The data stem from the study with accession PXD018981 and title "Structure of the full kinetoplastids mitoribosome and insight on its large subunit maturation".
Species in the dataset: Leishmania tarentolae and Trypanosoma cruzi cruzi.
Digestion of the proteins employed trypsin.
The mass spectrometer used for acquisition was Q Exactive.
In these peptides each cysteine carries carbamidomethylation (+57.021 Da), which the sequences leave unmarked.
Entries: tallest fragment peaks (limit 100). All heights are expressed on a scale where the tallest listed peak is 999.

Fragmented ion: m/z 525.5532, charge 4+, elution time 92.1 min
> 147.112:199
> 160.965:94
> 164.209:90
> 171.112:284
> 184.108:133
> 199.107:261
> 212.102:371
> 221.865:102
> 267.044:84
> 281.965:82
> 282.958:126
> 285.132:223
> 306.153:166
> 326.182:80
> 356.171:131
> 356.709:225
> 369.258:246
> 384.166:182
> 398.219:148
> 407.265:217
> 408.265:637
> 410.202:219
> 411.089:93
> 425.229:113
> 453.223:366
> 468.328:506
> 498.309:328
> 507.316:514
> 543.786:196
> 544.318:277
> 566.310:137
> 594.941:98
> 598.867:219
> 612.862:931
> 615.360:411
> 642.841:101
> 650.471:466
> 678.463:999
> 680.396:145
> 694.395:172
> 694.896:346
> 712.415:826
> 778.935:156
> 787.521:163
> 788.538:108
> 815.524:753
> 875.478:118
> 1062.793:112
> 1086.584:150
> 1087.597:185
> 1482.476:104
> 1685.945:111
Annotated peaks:
147.112 y1
407.265 y3
544.318 y4
615.360 y5
712.415 y6
356.709 y6²⁺
875.478 y7
1086.584 y9
543.786 y9²⁺
642.841 y11²⁺
369.258 b3
468.328 b4
678.463 b6
815.524 b7
408.265 b7²⁺
507.316 b9²⁺
612.862 b11²⁺
694.395 b12²⁺
498.309 b9-H2O²⁺
650.471 a6
171.112 int. PT-CO
184.108 int. PN-CO
199.107 int. PT
212.102 int. PN
285.132 int. HF
306.153 int. PAH
356.171 int. AHF
398.219 int. HFI
410.202 int. PTPN
453.223 int. PAHF
566.310 int. PAHFI
Interpretation: RVIVPIHPTPNYPAHFIK - 99%
Elemental formula: C101H155N27O22
Error: -0.1 ppm
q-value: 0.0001
Neutral mass: 2098.184 Da